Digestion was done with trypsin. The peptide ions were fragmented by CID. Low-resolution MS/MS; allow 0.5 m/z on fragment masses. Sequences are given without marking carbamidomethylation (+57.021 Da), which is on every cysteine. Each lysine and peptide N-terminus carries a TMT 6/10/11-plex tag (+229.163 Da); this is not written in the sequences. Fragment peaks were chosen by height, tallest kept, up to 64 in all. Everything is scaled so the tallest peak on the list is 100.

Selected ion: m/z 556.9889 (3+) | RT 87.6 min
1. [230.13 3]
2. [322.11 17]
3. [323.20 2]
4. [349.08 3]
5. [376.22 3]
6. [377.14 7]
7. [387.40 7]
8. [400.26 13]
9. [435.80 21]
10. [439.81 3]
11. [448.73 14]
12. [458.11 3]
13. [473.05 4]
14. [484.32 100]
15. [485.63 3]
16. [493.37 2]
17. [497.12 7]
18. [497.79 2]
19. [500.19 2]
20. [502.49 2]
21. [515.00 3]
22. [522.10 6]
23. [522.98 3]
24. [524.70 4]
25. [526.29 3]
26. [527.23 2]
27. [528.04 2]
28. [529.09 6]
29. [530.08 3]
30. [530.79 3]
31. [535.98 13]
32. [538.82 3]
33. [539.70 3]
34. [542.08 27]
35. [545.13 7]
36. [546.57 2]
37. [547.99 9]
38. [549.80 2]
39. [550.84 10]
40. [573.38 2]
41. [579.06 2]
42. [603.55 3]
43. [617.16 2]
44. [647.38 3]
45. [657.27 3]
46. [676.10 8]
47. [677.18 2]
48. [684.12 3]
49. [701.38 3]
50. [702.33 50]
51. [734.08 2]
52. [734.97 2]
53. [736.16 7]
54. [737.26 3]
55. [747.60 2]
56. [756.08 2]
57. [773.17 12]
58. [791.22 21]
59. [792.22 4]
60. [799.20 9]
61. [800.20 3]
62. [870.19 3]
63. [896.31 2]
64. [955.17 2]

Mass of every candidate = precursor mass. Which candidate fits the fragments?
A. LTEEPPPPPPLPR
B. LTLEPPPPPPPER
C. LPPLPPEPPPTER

A, sequence LTEEPPPPPPLPR.

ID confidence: confident, 99%
Labelled peaks:
400.26	b5++
435.80	y8++
448.73	b6++
484.32	y9++
545.13	a3
550.84	parent-H2O+++
579.06	y5
676.10	y6
677.18	y6 isotope
684.12	b4-H2O
702.33	b4
773.17	y7
799.20	b5
800.20	b5 isotope
870.19	y8
896.31	b6